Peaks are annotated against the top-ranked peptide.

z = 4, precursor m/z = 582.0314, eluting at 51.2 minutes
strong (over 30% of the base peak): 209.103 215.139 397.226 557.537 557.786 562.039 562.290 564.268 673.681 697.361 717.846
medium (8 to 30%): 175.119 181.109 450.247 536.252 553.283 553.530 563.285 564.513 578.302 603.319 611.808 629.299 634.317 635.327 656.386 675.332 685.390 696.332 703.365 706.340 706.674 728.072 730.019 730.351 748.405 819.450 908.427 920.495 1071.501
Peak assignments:
y1+ 175.119
y3+ 450.247
y4+ 578.302
y9++ 611.808
y11++ 717.846
y16+++ 706.340
y17+++ 730.019
b2+ 209.103
b7-H3PO4++ 397.226
a2+ 181.109
precursor-H3PO4++++ 557.537
precursor-H3PO4++++ M+1 557.786
y16+++ M+1 706.674
y17+++ M+1 730.351
Candidate: HAIFRVS[Phospho]PDRQSSWQFQR
Reliability: 0.85
Mods: phosphorylation on S7; Molecular formula: C100H150N33O30P; Mass error: +0.0 ppm; Backbone bonds with an ion: 7 of 17; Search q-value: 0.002; Protein: Filamin A-interacting protein 1-like (Filip1l, Q6P6L0); Protein positions: 1027-1044; Taxon: Mus musculus; Neutral mass: 2324.096 Da; Order not fixed by the main ion series: I3-S7, P8-D9, R10-W14, F16-Q17

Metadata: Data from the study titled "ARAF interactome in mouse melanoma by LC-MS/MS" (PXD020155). Sample species: Mus musculus. The sample: strain: NRAS-mutated mouse melanoma cells; material: cultured melanoma cells; medium: HAM F-12 with 10% fetal bovine serum; extract: anti-ARAF immunoprecipitation, on-bead tryptic digest. Peptides were produced with trypsin as the protease. Spectra from Q Exactive HF-X, fragmentation method HCD.